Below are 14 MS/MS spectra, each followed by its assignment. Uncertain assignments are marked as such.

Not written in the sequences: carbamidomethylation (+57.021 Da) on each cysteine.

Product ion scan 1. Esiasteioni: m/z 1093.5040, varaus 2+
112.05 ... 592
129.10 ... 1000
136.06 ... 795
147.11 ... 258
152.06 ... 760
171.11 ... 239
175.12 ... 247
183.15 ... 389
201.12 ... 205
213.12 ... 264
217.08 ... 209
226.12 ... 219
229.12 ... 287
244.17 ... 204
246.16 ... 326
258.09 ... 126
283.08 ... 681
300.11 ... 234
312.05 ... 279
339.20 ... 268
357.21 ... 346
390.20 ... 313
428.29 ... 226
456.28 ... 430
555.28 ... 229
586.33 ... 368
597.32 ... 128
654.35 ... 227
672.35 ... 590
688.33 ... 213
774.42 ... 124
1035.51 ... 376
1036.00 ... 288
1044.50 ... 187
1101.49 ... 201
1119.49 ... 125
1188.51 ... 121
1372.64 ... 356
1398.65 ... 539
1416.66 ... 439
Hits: {"KVEVSEPLSGSESAGATS(+79.97)GGEK": "65%", "KVEVSEPLSGSESAGAT(+79.97)SGGEK": "20%"}
The doubt is over which residue is modified.
Taxon: Neurospora crassa
Labelled peaks, taking the likeliest candidate:
129.10 → y(1)-H2O
672.35 → b(6)
1416.66 → y(16)-H3PO4
456.28 → b(4)
357.21 → b(3)
390.20 → y(4)
339.20 → b(3)-H2O
147.11 → y(1)
654.35 → b(6)-H2O
428.29 → a(4)
688.33 → y(8)-H3PO4
1044.50 → p-H3PO4++
1119.49 → y(13)-H3PO4

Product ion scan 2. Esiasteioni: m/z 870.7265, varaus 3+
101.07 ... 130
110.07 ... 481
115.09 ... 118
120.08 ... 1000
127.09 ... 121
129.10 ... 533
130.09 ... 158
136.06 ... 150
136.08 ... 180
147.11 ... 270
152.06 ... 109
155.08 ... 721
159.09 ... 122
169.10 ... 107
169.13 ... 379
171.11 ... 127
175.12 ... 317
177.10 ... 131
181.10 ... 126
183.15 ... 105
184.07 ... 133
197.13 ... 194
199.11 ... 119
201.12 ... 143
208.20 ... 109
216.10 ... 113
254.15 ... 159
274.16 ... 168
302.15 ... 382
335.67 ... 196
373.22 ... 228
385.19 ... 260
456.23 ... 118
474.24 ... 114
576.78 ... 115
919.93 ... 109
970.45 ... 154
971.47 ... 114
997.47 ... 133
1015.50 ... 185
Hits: {"VPGFTATSDGAVAADHPDRTS(+79.97)GSWK": "45%", "VPGFTATSDGAVAADHPDRT(+79.97)SGSWK": "25%", "VPGFTATSDGAVAADHPDRTSGS(+79.97)WK": "15%"}
The doubt is over which residue is modified.
Taxon: Neurospora crassa
Labelled peaks, taking the likeliest candidate:
120.08 → immonium F
129.10 → y(1)-H2O
110.07 → immonium H
302.15 → int PGF
169.13 → a(2)
147.11 → y(1)
197.13 → b(2)
1015.50 → y(9)-H3PO4
254.15 → b(3)
130.09 → y(1)-NH3
970.45 → y(19)-H3PO4++
159.09 → immonium W
576.78 → y(10)-H3PO4++
474.24 → int PGFTA
919.93 → y(18)-H3PO4++

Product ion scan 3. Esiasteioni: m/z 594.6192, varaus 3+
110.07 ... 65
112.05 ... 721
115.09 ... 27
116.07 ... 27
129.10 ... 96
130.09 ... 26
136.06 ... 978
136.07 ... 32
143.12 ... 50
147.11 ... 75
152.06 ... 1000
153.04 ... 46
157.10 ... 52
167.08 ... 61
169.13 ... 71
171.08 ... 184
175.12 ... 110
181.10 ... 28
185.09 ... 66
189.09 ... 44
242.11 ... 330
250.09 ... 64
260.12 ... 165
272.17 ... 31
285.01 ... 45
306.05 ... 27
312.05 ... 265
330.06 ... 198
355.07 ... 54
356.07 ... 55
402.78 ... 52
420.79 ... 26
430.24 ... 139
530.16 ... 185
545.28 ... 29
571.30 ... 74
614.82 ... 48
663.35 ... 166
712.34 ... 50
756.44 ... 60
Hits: {"TSAVPSSTGAS(+79.97)PTKPSAR": "70%", "TSAVPSS(+79.97)TGASPTKPSAR": "10%", "TSAVPSST(+79.97)GASPTKPSAR": "5%"}
The doubt is over which residue is modified.
Taxon: Neurospora crassa
Labelled peaks, taking the likeliest candidate:
242.11 → b(3)-H2O
171.08 → b(2)-H2O
663.35 → y(14)-H3PO4++
260.12 → b(3)
430.24 → y(4)
175.12 → y(1)
571.30 → y(12)-H3PO4++
756.44 → y(7)
712.34 → y(14)++
614.82 → y(13)-H3PO4++
189.09 → b(2)

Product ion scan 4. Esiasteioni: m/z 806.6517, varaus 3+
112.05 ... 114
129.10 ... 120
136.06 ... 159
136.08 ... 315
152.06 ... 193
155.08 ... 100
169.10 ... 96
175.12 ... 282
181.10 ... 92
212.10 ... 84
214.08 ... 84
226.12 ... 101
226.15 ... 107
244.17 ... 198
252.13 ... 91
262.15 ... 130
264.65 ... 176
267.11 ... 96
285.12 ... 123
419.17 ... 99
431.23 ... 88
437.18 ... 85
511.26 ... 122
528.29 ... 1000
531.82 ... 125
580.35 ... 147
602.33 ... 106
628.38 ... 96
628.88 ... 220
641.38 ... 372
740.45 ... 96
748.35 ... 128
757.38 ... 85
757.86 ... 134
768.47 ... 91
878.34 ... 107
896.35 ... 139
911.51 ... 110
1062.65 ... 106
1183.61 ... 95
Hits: {"S(+79.97)SGAST(+79.97)PNYGM(+15.99)DYGNVLPAGQR": "20%", "SS(+79.97)GAST(+79.97)PNYGM(+15.99)DYGNVLPAGQR": "20%", "S(+79.97)SGAS(+79.97)TPNYGM(+15.99)DYGNVLPAGQR": "5%", "SS(+79.97)GAS(+79.97)TPNYGM(+15.99)DYGNVLPAGQR": "5%"}
The doubt is over which residue is modified.
Labelled peaks, taking the likeliest candidate:
528.29 → y(5)
641.38 → y(6)
136.08 → immonium Y
175.12 → y(1)
264.65 → y(5)++
285.12 → b(4)-H3PO4
511.26 → y(5)-NH3
911.51 → y(9)
226.12 → int PAG
169.10 → int PA
431.23 → y(4)
212.10 → int PN
214.08 → b(3)-H3PO4

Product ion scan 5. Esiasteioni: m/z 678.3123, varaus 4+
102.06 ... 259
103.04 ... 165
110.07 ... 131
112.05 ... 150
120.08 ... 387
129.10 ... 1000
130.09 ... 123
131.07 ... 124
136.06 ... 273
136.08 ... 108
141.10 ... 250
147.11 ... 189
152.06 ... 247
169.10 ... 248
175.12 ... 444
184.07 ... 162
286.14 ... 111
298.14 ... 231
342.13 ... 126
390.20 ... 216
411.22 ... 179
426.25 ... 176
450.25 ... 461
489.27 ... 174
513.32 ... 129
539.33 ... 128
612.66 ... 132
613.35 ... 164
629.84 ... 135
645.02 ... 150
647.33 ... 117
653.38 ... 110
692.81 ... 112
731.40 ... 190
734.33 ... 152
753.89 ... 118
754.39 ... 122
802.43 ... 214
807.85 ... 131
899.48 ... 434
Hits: {"GEKGDSS(+79.97)AGSRPDSATEVPAELVNEK": "30%", "GEKGDS(+79.97)SAGSRPDSATEVPAELVNEK": "25%", "GEKGDSSAGS(+79.97)RPDSATEVPAELVNEK": "20%", "GEKGDSSAGSRPDS(+79.97)ATEVPAELVNEK": "15%"}
The doubt is over which residue is modified.
Taxon: Neurospora crassa
Labelled peaks, taking the likeliest candidate:
129.10 → y(1)-H2O
450.25 → y(8)++
899.48 → y(8)
102.06 → immonium E
298.14 → b(3)-NH3
390.20 → y(3)
802.43 → y(7)
731.40 → y(6)
147.11 → y(1)
411.22 → int PAEL
489.27 → y(4)
807.85 → b(17)-H3PO4++
130.09 → y(1)-NH3
692.81 → b(15)-H3PO4++

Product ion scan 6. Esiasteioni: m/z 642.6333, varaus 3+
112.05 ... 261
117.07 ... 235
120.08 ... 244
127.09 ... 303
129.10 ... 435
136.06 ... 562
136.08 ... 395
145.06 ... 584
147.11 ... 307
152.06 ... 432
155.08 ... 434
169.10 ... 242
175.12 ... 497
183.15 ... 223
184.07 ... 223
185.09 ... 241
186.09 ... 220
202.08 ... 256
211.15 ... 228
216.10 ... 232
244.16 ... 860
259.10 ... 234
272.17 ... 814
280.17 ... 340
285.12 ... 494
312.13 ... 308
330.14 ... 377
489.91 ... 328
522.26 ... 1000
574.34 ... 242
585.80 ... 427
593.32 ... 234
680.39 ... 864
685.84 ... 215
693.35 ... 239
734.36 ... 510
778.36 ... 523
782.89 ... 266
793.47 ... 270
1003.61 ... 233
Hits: {"SGGGAISQS(+79.97)PIIPNRS(+79.97)PK": "95%"}
Error: -1.5 ppm; Taxon: Neurospora crassa
Labelled peaks:
680.39 → y(6)-H3PO4
244.16 → y(2)
145.06 → b(2)
778.36 → y(6)
129.10 → y(1)-H2O
585.80 → y(10)-H3PO4++
330.14 → b(5)
312.13 → b(5)-H2O
147.11 → y(1)
793.47 → y(7)-H3PO4
202.08 → b(3)
693.35 → y(12)-H3PO4++
117.07 → a(2)
259.10 → b(4)
1003.61 → y(9)-H3PO4
184.07 → b(3)-H2O
186.09 → int GGA

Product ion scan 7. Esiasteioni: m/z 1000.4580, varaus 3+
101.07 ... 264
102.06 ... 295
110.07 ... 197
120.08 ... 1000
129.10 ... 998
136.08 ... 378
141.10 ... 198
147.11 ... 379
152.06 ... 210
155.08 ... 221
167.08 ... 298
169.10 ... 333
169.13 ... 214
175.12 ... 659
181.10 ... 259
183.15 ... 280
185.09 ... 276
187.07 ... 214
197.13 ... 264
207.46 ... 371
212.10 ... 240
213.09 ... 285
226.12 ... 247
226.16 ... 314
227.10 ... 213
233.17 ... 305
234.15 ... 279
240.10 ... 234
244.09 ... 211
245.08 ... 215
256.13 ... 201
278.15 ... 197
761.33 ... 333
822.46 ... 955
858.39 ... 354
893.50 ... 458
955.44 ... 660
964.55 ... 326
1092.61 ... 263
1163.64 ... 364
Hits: {"TM(+15.99)M(+15.99)DGGSLPS(+79.97)PTYTATIAQAAPSAIAAHR": "30%", "TM(+15.99)M(+15.99)DGGS(+79.97)LPSPTYTATIAQAAPSAIAAHR": "5%", "TM(+15.99)M(+15.99)DGGSLPSPTYT(+79.97)ATIAQAAPSAIAAHR": "5%", "T(+79.97)M(+15.99)M(+15.99)DGGSLPSPTYTATIAQAAPSAIAAHR": "5%"}
The doubt is over which residue is modified.
Labelled peaks, taking the likeliest candidate:
822.46 → y(8)
175.12 → y(1)
893.50 → y(9)
136.08 → immonium Y
1163.64 → y(12)
964.55 → y(10)
185.09 → b(2)-CH4SO
101.07 → immonium Q
1092.61 → y(11)
256.13 → int APS
110.07 → immonium H

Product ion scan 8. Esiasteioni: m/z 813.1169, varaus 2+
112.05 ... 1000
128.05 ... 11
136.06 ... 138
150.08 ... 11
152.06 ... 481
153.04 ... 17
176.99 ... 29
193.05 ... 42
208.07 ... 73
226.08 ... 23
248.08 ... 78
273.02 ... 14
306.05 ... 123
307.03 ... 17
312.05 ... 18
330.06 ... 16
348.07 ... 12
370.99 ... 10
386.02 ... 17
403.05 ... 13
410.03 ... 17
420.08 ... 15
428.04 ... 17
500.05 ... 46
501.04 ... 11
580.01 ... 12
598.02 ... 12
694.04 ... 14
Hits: unknown

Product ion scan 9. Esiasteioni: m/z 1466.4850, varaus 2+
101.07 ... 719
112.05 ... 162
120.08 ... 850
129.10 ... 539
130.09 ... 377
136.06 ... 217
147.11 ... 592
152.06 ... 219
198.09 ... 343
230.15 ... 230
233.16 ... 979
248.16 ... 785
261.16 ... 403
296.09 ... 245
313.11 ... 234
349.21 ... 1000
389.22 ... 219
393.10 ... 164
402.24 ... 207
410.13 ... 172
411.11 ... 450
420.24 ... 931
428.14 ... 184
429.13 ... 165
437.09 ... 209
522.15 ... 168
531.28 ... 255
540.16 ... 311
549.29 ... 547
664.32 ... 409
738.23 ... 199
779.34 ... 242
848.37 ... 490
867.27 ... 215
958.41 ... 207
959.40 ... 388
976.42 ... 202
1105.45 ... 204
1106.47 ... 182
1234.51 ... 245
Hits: unknown

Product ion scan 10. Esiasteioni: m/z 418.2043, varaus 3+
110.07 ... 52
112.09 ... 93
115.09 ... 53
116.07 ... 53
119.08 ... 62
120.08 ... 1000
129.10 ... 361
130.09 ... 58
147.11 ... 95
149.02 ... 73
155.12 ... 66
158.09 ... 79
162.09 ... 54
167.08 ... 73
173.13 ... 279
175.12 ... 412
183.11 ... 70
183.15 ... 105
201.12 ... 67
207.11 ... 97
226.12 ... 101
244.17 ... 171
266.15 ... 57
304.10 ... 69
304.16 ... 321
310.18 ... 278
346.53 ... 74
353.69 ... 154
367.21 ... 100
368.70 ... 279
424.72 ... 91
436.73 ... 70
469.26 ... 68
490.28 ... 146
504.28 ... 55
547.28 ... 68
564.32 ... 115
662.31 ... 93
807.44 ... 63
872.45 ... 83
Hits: unidentified

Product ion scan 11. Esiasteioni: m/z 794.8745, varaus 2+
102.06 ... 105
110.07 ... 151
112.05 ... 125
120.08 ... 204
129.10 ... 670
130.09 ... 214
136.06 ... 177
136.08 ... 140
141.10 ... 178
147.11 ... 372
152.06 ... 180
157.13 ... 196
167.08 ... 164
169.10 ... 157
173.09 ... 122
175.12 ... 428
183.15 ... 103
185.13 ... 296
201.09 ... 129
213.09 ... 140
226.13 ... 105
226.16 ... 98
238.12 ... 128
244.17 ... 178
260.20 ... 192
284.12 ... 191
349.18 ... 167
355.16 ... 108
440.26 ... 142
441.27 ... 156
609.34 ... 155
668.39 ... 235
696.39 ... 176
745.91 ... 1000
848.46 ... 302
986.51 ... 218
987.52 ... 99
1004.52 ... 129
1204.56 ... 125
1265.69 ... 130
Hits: {"ASKS(+79.97)LEMLSTTGQR": "25%", "IAET(+79.97)ASSPAAFISSR selected as M+1": "15%"}
More than one sequence is compatible with the scan.
Labelled peaks, taking the likeliest candidate:
175.12 → y(1)
102.06 → immonium E

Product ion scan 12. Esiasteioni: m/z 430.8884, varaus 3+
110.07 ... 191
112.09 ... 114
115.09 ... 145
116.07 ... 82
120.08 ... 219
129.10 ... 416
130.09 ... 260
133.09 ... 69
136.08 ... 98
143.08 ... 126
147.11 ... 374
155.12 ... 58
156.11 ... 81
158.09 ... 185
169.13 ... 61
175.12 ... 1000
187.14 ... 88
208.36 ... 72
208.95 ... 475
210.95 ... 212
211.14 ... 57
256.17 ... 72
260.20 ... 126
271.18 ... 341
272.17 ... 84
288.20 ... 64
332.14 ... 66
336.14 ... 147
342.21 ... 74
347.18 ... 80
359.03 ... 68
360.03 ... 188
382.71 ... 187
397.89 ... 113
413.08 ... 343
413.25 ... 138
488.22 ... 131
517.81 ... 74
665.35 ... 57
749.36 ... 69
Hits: not identified

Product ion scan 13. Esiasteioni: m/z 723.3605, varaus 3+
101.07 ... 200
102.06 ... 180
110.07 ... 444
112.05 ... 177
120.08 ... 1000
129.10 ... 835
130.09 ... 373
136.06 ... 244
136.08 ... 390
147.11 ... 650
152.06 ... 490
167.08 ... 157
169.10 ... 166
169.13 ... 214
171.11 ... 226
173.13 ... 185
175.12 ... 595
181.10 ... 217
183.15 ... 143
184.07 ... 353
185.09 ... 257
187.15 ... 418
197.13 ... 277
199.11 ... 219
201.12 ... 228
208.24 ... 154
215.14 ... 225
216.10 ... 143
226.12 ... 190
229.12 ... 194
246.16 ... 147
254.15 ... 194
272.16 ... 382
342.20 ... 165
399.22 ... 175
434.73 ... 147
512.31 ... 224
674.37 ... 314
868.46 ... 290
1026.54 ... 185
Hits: none found

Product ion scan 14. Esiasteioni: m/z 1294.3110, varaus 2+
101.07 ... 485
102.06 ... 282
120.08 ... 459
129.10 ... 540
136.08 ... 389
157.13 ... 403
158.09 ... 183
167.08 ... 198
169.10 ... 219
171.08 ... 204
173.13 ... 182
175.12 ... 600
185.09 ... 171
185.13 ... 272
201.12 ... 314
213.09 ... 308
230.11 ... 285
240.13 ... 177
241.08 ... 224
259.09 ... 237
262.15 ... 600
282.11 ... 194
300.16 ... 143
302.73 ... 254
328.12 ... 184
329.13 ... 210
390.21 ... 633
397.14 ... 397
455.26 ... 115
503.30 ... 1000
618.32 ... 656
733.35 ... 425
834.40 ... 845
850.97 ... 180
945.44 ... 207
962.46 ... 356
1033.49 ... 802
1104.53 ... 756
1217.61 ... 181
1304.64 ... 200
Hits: unidentified

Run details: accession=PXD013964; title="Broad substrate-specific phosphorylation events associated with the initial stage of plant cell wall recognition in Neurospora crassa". Species: Neurospora crassa. Enzymatic digestion was performed using trypsin. Mass spectrometer: Q Exactive.